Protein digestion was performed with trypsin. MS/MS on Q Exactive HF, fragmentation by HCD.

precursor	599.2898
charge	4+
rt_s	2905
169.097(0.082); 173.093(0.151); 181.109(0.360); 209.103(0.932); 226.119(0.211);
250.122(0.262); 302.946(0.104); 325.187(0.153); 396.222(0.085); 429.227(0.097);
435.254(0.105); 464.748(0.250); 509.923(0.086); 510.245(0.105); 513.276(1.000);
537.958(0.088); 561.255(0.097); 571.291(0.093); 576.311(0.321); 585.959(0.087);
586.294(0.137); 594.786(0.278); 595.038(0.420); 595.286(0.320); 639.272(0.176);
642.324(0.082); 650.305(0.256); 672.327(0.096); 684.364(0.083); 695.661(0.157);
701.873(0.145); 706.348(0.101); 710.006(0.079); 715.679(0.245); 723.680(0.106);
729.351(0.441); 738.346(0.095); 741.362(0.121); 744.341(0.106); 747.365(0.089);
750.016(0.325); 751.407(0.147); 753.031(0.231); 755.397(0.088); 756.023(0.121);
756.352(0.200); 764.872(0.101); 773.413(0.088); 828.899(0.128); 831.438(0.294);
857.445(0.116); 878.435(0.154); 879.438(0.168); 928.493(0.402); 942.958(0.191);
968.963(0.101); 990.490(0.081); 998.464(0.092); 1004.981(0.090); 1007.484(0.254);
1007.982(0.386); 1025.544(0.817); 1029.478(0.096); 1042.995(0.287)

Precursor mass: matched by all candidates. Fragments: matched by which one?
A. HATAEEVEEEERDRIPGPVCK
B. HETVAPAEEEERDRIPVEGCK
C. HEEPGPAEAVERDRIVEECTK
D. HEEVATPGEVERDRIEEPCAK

Candidate A.

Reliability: secure
Assignments:
250.122	y2
435.254	y8++
509.923	y13+++
828.899	y14++
878.435	y15++
585.959	y15+++
942.958	y16++
1007.484	y17++
1042.995	y18++
695.661	y18+++
729.351	y19+++
753.031	y20+++
209.103	b2
639.272	b6
738.346	b7
561.255	b14+++
650.305	b17+++
715.679	b19+++
750.016	b20+++
181.109	a2
594.786	p-H2O++++
595.038	p-NH3++++
173.093	internal AT
586.294	y15+++ 13C
595.286	p-NH3++++ 13C
1007.982	y17++ 13C